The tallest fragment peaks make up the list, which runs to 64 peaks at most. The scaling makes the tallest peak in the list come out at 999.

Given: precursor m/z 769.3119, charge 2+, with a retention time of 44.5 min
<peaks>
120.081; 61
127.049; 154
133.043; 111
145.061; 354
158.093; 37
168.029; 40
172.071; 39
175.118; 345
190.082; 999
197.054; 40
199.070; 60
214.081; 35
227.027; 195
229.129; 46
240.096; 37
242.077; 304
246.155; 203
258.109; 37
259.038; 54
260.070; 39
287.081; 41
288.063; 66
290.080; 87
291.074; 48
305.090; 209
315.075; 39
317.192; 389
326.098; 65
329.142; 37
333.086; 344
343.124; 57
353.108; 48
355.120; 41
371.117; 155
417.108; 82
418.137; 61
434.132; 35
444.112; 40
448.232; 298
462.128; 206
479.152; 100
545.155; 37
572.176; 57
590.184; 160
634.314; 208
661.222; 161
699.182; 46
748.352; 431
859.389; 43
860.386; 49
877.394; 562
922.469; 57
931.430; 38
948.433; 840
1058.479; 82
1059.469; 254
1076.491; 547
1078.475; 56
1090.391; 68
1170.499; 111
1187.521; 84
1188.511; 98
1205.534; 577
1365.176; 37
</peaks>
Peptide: (cam)-DC(cam)EQAENWMAAR
How sure: 0.80
Could also be: D(cam)C(cam)EQAENWMAAR (confidence 0.10)
Taxon: Homo sapiens | Measured neutral mass: 1536.609 Da
Annotated peaks, assuming the first: 133.043 Imm-C(cam) | 145.061 a1 | 158.093 y1-NH3 | 175.118 y1 | 229.129 y2-NH3 | 240.096 internal EQ-H2O | 246.155 y2 | 258.109 internal EQ | 290.080 internal C(cam)E | 305.090 a2 | 315.075 b2-H2O | 317.192 y3 | 329.142 internal EQA | 333.086 b2 | 418.137 internal C(cam)EQ | 434.132 a3 | 444.112 b3-H2O | 448.232 y4 | 462.128 b3 | 572.176 b4-H2O | 590.184 b4 | 634.314 y5 | 661.222 b5 | 748.352 y6 | 859.389 y7-H2O | 877.394 y7 | 948.433 y8 | 1058.479 y9-H2O | 1059.469 y9-NH3 | 1076.491 y9 | 1090.391 b8 | 1187.521 y10-H2O | 1188.511 y10-NH3 | 1205.534 y10

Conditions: The sample was prepared from Homo sapiens. Host proteins taking part in repair of hepatitis B virus relaxed circular DNA into cccDNA were sought with an in vitro repair system. Streptavidin beads carrying biotinylated HBV rcDNA, or beads without rcDNA as control, were incubated with HepG2-NTCP-K7 cell extract, and the bound proteins were identified by mass spectrometry. Experimental condition: strain: HepG2-NTCP-K7; material: cell extract; time: 5 min; extract: streptavidin bead pull-down, urea elution. The protein sample was treated with trypsin for digestion. The spectra come from Orbitrap Exploris 480, and fragmentation was by HCD.